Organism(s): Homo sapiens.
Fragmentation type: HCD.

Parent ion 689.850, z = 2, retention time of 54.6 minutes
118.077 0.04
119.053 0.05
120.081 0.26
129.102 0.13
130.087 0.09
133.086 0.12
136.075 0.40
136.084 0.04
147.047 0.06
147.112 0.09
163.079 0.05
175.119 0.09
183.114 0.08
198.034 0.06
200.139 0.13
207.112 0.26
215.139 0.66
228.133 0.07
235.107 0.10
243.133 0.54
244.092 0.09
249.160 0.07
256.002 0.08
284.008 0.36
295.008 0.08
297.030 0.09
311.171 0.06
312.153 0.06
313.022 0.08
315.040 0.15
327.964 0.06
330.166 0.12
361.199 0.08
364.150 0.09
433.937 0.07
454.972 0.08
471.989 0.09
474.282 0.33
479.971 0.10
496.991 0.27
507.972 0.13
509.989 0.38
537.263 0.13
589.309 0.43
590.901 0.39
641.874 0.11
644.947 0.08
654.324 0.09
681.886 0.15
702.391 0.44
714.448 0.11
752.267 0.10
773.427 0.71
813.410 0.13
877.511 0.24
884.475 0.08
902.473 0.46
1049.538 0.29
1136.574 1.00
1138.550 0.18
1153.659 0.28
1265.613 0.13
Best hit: LESFEALDIWR
Conf.: 0.90
Could also be: none close
Intensity explained: 51%
Backbone bonds with an ion: 10 of 10
Residues the ladder does not order: none
Fragment annotation:
immonium F: 120.081
y1: 175.119
int. SF-CO: 207.112
a2: 215.139
int. SF: 235.107
b2: 243.133
b3-H2O: 312.153
b3: 330.166
y2: 361.199
int. ESF: 364.150
y3: 474.282
y4: 589.309
y5: 702.391
y6: 773.427
y7: 902.473
y8: 1049.538
y9: 1136.574
y10: 1265.613